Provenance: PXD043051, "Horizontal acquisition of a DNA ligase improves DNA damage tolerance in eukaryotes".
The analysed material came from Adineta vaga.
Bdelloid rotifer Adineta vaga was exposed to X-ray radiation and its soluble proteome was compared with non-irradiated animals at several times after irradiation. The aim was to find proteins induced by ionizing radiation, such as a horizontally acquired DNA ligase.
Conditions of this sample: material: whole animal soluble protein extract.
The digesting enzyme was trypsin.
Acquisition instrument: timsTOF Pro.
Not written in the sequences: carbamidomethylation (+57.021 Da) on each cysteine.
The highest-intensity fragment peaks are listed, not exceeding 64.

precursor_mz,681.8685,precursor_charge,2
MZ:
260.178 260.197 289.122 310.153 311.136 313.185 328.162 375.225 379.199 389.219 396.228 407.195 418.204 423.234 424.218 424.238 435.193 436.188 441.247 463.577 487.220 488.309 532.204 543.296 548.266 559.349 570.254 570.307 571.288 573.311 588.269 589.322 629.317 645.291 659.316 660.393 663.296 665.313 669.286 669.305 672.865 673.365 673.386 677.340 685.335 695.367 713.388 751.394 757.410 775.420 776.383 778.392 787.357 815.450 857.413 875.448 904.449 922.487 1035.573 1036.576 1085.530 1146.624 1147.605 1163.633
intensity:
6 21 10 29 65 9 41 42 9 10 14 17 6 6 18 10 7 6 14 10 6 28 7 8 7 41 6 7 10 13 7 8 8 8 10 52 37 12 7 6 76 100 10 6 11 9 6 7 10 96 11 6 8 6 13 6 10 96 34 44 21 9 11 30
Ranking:
- QAQLFETAVDIK [confident]
Modifications: none | Chemical formula: C61H99N15O20 | Mass error: +2.5 ppm | Share of listed intensity explained: 58% | Backbone bonds with an ion: 6 of 11 | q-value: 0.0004 | Neutral mass: 1361.722 Da
Peak annotations: 673.365 parent-H2O^2 13C | 922.487 y8 | 775.420 y7 | 672.865 parent-H2O^2 | 311.136 b3-NH3 | 375.225 y3 | 328.162 b3 | 1035.573 y9 | 1163.633 y10 | 310.153 b3-H2O | 1085.530 b10-H2O | 260.197 y2 | 424.218 b4-NH3 | 441.247 b4 | 573.311 y10-H2O^2 | 571.288 b5-NH3 | 389.219 internal-QLF | 757.410 y7-H2O | 313.185 internal-AQL | 570.307 b5-H2O | 423.234 b4-H2O